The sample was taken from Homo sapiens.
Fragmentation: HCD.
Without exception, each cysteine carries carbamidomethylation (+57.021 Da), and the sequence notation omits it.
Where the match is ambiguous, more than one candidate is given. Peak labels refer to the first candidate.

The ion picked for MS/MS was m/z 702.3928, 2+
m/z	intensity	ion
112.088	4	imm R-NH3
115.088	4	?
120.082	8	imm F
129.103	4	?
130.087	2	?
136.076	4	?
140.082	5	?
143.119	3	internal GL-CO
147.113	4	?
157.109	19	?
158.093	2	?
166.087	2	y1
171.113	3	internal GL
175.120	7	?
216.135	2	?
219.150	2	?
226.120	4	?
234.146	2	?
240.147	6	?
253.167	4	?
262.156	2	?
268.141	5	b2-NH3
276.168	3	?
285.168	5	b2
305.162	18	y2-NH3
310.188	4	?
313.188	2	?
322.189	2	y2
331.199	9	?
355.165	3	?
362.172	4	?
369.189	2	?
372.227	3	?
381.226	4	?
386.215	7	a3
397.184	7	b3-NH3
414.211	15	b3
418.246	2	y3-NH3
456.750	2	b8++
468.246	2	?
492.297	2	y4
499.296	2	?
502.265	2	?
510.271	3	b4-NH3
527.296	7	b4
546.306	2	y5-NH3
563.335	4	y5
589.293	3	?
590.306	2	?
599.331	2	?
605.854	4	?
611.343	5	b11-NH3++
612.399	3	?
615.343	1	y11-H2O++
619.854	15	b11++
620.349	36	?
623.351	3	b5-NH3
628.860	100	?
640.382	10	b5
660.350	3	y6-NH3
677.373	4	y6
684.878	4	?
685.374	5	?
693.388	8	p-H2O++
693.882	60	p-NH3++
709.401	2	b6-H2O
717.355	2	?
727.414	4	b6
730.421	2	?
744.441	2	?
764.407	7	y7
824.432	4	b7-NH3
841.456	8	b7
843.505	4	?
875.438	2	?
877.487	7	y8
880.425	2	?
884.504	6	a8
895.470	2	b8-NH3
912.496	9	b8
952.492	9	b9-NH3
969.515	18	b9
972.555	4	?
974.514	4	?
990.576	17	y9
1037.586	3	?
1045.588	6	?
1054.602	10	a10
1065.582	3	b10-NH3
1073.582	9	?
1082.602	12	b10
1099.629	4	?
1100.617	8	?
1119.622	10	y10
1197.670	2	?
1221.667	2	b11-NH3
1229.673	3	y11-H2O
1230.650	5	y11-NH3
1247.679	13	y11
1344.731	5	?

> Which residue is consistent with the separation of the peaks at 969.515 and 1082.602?
Subtraction gives 113.087, which matches the residue mass of leucine or isoleucine (L/I) (113.084).

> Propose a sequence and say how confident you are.
RQEILSNAGLRF
Reliability: almost certain, 99%

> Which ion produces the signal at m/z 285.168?
The peak at m/z 285.168 is assigned to b2, which represents the first 2 residues (RQ), charge 1+.

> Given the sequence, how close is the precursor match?
Error +2.1 ppm vs. calculated m/z 702.3913.